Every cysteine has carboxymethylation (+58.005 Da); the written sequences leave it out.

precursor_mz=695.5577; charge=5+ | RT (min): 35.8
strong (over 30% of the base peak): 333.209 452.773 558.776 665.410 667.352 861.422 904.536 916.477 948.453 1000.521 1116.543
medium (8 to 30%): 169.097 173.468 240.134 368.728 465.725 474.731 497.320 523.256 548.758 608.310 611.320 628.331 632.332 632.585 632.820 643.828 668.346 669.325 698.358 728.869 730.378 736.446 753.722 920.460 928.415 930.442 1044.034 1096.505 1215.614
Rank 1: SRPQASAYSPAVATSPAPAAHTYSEAPAAPAPKPR (confidence 90%)
Modified residues: none; Formula: C153H237N45O48; Monoisotopic mass: 3472.7488 Da; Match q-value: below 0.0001
Matched peaks: 169.10 internal PA | 240.13 internal APA | 333.21 y6^2+ | 368.73 y7^2+ | 452.77 y9^2+ | 465.73 b9-H2O^2+ | 474.73 b9^2+ | 497.32 y4 | 523.26 b10^2+ | 558.78 b11^2+ | 608.31 b12^2+ | 611.32 y18^3+ | 643.83 b13^2+ | 665.41 y6 | 667.35 y20^3+ | 698.36 b7 | 728.87 b15-H2O^2+ | 736.45 y7 | 753.72 y23^3+ | 861.42 b8 | 904.54 y9 | 916.48 y18^2+ | 920.46 a9 | 930.44 b9-H2O | 948.45 b9 | 1000.52 y20^2+ | 1044.03 y21^2+ | 1116.54 b11 | 1215.61 b12

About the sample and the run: The sample under study is from Sus scrofa. Digest: trypsin. The mass spectrometer was Orbitrap Fusion.